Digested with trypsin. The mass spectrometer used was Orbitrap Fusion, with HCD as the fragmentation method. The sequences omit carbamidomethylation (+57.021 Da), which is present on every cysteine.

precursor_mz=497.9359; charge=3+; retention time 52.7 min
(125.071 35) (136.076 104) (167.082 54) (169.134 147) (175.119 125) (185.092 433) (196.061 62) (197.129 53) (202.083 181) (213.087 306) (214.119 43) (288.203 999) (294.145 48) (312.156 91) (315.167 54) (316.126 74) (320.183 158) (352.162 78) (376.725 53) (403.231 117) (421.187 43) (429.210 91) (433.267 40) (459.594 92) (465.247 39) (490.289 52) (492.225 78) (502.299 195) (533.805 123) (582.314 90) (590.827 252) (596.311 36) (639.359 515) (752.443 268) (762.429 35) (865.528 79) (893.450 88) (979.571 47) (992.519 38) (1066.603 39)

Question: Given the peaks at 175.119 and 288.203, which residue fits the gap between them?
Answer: Observed 113.084, residue mass 113.084, matched to leucine or isoleucine (L/I).

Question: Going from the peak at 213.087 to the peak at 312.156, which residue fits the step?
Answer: The gap comes to 99.069. The residue that fits is valine (V), residue mass 99.068.

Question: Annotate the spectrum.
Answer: 175.119 y1 +R; 288.203 y2 +L; 403.231 y3 +D; 502.299 y4 +V; 639.359 y5 +H; 320.183 y5²⁺; 752.443 y6 +L; 376.725 y6²⁺; 865.528 y7 +L; 433.267 y7²⁺; 979.571 y8 +N; 490.289 y8²⁺; 1066.603 y9 +S; 533.805 y9²⁺; 590.827 y10²⁺ +N; 459.594 y12³⁺ +PV; 213.087 b2 +DP; 312.156 b3 +V; 582.314 y10-NH3²⁺; 294.145 b3-H2O; 185.092 a2; 169.134 int(PV-CO); 197.129 int(PV); 202.083 int(NS); 214.119 int(VN); 315.167 int(SNL); 316.126 int(NSN); 352.162 int(HVD); 429.210 int(NSNL); 465.247 int(LHVD)

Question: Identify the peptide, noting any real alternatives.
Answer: DPVNSNLLHVDLR (confidence 0.99)